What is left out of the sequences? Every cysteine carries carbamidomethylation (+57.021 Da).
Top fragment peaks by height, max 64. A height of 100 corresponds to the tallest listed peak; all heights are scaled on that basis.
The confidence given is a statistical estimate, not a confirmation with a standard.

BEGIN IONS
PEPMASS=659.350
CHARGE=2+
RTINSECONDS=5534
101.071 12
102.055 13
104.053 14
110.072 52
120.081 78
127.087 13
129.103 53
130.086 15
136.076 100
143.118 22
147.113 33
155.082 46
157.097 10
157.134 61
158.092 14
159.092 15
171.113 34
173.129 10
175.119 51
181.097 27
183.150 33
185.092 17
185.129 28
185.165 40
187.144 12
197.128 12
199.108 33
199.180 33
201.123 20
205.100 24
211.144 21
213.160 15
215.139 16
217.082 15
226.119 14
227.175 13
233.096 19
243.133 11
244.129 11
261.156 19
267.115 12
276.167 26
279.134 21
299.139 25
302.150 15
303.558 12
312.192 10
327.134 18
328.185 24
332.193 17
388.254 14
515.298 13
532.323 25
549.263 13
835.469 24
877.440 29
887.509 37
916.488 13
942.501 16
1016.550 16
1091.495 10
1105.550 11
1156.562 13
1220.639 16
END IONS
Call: PGFEGGQLPLFR
Match probability: 99%
Lower-ranked matches: n/a
Elemental formula: C62H92N16O16
Monoisotopic mass: 1316.6877 Da
Cleavages seen: 6 of 11
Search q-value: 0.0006
Species: Staphylococcus aureus
Observed mass: 1316.685 Da
Order not shown by the fragments: G5-L8, P9-F11
Peaks accounted for:
m/z 175.119: y1
m/z 532.323: y4
m/z 887.509: y8
m/z 1016.550: y9
m/z 1220.639: y11
m/z 155.082: b2
m/z 302.150: b3
m/z 158.092: y1-17
m/z 515.298: y4-17
m/z 127.087: a2
m/z 101.071: Imm-Q
m/z 102.055: Imm-E
m/z 120.081: Imm-F

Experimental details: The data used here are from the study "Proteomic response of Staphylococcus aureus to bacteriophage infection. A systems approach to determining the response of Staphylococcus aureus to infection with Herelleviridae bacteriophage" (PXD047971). Organism: Staphylococcus aureus. Proteins were digested with trypsin. Spectra were acquired on Q Exactive HF.